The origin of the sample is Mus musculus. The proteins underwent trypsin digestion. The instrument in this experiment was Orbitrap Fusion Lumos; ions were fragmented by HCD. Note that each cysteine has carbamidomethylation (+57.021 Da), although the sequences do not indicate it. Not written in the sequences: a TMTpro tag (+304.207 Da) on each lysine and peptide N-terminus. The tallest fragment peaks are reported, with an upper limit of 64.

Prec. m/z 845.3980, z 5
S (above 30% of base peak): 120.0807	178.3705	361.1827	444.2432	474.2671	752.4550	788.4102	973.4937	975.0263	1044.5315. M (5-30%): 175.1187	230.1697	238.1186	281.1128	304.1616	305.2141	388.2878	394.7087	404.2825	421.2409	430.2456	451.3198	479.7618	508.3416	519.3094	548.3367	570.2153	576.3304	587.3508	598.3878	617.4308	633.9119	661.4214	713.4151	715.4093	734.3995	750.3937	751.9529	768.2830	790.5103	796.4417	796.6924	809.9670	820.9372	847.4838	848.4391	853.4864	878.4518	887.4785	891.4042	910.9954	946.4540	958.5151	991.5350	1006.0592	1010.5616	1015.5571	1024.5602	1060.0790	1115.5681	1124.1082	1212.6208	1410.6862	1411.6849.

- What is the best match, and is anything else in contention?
  VDGPDVALKDSDQVAQS(+79.97)DGEES(+79.97)PAAEEQLLGER
Match confidence: confident, 99%

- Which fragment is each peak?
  {"y1": 175.1187, "y2": 304.1616, "y3": 361.1827, "y4": 474.2671, "y5": 587.3508, "y6": 715.4093, "y8": 973.4937, "y9": 1044.5315, "y10": 1115.5681, "y11": 1212.6208, "b1": 404.2825, "b2": 519.3094, "b3": 576.3304, "b5": 788.4102, "b6": 887.4785, "b7": 958.5151, "b9^2": 752.4550, "b10^2": 809.9670, "b11^2": 853.4864, "b12^2": 910.9954, "b13^2": 975.0263, "b14^2": 1024.5602, "b15^2": 1060.0790, "b16^2": 1124.1082, "y13-H3PO4": 1410.6862, "b14-H2O^2": 1015.5571, "a3": 548.3367, "internal ALK": 617.4308, "internal LKD": 661.4214, "internal KDSD": 750.3937, "intact tag": 305.2141, "y13-H3PO4 13C": 1411.6849}

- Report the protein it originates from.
  Protein transport protein Sec31A (Sec31a, Q3UPL0), residues 510 to 542.

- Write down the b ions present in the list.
  b1, b2, b3, b5, b6, b7, b9, b10, b11, b12, b13, b14, b15 and b16.

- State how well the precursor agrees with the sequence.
  Calculated m/z 845.3971 implies an error of +1.1 ppm.